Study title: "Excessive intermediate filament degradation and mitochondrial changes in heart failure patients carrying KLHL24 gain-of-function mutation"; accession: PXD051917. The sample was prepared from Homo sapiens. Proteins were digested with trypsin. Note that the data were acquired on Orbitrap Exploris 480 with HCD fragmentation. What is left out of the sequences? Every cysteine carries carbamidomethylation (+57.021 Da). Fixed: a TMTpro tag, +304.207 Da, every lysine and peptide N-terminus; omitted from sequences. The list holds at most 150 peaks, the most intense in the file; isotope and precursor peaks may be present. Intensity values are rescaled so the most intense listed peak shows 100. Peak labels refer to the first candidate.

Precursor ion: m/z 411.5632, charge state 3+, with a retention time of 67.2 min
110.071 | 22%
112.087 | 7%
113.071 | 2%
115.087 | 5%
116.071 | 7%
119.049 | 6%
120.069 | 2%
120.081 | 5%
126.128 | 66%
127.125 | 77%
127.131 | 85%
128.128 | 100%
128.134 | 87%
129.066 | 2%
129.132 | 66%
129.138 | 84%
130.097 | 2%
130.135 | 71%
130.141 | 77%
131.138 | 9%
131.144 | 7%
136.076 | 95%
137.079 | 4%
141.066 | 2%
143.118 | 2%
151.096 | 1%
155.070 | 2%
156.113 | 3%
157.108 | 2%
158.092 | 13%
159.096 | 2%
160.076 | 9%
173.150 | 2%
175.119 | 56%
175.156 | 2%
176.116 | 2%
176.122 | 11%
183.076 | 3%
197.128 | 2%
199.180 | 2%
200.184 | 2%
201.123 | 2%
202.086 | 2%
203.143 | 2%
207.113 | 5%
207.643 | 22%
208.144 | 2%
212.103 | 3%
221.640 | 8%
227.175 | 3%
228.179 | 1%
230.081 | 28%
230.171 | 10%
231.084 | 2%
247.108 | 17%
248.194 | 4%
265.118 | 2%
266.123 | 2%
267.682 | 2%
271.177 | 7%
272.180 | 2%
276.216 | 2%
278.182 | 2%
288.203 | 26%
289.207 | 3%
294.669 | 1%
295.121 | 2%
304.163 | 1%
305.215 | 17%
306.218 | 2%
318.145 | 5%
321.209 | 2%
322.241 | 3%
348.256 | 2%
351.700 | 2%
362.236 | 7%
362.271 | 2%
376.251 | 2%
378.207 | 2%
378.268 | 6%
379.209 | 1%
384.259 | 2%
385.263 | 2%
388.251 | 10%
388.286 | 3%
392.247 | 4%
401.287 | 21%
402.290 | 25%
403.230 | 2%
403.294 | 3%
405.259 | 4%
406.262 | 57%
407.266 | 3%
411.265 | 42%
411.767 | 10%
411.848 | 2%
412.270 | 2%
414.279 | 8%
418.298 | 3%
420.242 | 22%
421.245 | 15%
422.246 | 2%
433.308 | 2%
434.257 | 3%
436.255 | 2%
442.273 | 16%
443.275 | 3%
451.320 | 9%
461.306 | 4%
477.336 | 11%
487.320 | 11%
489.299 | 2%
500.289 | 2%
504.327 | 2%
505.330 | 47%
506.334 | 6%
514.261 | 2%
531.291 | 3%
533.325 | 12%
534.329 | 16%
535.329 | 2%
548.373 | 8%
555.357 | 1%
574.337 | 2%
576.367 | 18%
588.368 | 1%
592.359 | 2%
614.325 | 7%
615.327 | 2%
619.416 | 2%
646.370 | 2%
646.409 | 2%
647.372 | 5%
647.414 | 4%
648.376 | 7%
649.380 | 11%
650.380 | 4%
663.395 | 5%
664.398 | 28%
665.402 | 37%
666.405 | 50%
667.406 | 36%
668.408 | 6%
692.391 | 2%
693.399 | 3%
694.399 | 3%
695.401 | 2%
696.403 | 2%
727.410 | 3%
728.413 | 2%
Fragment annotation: 175.119: y1, 288.203: y2, 403.230: y3, 531.291: y4, 442.273: b1, 221.640: b1(2+), 555.357: b2, 278.182: b2(2+), 351.700: b3(2+), 157.108: y1-18, 158.092: y1-17, 271.177: y2-17, 514.261: y4-17, 614.325: y5-64, 727.410: y6-64, 414.279: a1, 110.071: H immonium, 112.087: R-17 immonium, 305.215: tag ion, 126.128: reporter, 127.125: reporter, 127.131: reporter, 128.128: reporter, 128.134: reporter, 129.132: reporter, 129.138: reporter, 130.135: reporter, 130.141: reporter, 131.138: reporter, 131.144: reporter, 159.096: y1-17+i, 176.122: y1+i, 272.180: y2-17+i, 289.207: y2+i, 306.218: tag ion+i, 443.275: b1+i, 615.327: y5-64+i, 728.413: y6-64+i
Likeliest peptide: HLM[+15.9949]QDLR
Certainty: very strong
Modified residues: oxidation on M3
Error: +0.8 ppm
Share of listed intensity explained: 51%
Residues whose order the peaks leave open: none